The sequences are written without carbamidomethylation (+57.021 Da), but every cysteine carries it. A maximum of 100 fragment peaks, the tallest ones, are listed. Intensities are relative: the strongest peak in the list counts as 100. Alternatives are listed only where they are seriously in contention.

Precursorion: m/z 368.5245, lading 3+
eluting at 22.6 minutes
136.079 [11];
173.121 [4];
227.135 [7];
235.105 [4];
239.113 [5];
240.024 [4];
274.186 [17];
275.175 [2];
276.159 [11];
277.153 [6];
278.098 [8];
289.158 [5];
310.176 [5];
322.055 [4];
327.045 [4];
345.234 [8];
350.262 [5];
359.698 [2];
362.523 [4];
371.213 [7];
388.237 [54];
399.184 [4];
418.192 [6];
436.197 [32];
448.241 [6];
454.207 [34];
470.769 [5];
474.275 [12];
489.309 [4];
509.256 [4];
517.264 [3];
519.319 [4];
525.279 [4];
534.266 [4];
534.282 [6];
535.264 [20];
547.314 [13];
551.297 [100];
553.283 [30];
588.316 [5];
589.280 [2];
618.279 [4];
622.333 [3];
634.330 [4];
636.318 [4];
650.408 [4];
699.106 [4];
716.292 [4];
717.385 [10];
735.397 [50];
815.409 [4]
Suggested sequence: HTAGSVYNVR
Confidence: secure, 98%
Also possible: none found
Formula: C47H74N16O15
Mass error: -0.3 ppm
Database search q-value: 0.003
Residues whose order the peaks leave open: H1-T2, A3-S5, V9-R10
Peak annotations: 274.186 is y2, 388.237 is y3, 551.297 is y4, 289.158 is y8^3, 239.113 is b2, 454.207 is b5, 553.283 is b6, 534.266 is y4-NH3, 436.197 is b5-H2O, 535.264 is b6-H2O, 525.279 is a6, 362.523 is parent-H2O^3, 136.079 is imm Y

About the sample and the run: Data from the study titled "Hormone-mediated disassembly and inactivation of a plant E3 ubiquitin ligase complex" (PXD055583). Organism: Arabidopsis thaliana. The sample was digested using trypsin. Run on TripleTOF 5600.